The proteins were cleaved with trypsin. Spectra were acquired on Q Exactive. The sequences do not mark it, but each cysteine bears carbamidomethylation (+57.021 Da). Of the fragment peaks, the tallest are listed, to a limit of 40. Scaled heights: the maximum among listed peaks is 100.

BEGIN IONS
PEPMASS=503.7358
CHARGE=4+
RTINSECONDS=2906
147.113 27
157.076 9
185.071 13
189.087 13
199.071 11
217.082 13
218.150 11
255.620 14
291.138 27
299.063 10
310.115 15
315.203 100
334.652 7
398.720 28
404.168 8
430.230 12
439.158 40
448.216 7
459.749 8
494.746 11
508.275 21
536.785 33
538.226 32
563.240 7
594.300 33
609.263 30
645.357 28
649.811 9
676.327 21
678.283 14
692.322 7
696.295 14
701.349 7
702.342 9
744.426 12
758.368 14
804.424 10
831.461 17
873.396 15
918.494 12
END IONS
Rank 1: GDHEVASEDGPSSVSKDPAK (almost certain, 99%)
Formula: C82H130N24O35
Matched intensity: 71%
Measured neutral mass: 2010.914 Da
Specificity: one end was not made by the enzyme
Order not shown by the fragments: G1-H3, S15-K16
Fragment assignments: {"147.113": "y1", "189.087": "int(SE-CO)", "199.071": "int(SE-H2O)", "217.082": "int(SE)", "218.150": "y2", "310.115": "b3", "315.203": "y3", "404.168": "b8-H2O 2+", "430.230": "y4", "439.158": "b4", "459.749": "y9 2+", "508.275": "y10 2+", "536.785": "y11 2+", "538.226": "b5", "594.300": "y12 2+", "609.263": "b6", "645.357": "y6", "649.811": "y13-H2O 2+", "678.283": "b7-H2O", "696.295": "b7", "702.342": "y14 2+", "744.426": "y7", "831.461": "y8", "918.494": "y9"}